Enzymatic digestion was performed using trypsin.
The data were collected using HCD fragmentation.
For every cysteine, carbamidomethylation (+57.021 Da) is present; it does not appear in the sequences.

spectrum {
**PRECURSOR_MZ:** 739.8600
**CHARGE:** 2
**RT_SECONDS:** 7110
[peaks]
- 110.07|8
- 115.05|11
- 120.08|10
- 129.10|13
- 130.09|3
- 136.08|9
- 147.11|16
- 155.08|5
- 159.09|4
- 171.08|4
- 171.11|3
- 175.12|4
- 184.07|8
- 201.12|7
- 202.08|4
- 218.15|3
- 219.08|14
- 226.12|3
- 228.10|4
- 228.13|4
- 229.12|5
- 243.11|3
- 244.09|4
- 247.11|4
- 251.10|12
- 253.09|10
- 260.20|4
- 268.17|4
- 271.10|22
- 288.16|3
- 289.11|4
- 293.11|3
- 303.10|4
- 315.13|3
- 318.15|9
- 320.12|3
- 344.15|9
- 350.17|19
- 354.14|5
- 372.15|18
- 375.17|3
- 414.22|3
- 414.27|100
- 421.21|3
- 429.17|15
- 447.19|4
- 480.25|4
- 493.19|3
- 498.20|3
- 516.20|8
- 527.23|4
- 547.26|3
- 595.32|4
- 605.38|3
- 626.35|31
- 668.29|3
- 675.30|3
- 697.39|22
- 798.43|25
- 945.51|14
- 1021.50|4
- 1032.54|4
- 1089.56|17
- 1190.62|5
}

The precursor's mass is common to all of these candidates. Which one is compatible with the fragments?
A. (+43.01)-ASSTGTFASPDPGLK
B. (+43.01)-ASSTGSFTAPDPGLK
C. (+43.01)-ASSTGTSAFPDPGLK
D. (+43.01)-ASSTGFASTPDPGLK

B, which is (+43.01)-ASSTGSFTAPDPGLK. The counts of b and y ions that match are 11 for A, 14 for B, 11 for C and 11 for D.

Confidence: almost certain, 99%
Peak labels:
115.05 → b(1)
120.08 → imm(F)
129.10 → y(1)-18
130.09 → y(1)-17
147.11 → y(1)
155.08 → internal PG
171.11 → internal GL
184.07 → b(2)-18
202.08 → b(2)
260.20 → y(2)
268.17 → internal PGL
271.10 → b(3)-18
289.11 → b(3)
372.15 → b(4)-18
414.27 → y(4)
429.17 → b(5)-18
447.19 → b(5)
480.25 → internal PDPGL
516.20 → b(6)-18
626.35 → y(6)
697.39 → y(7)
798.43 → y(8)
945.51 → y(9)
1032.54 → y(10)
1089.56 → y(11)
1190.62 → y(12)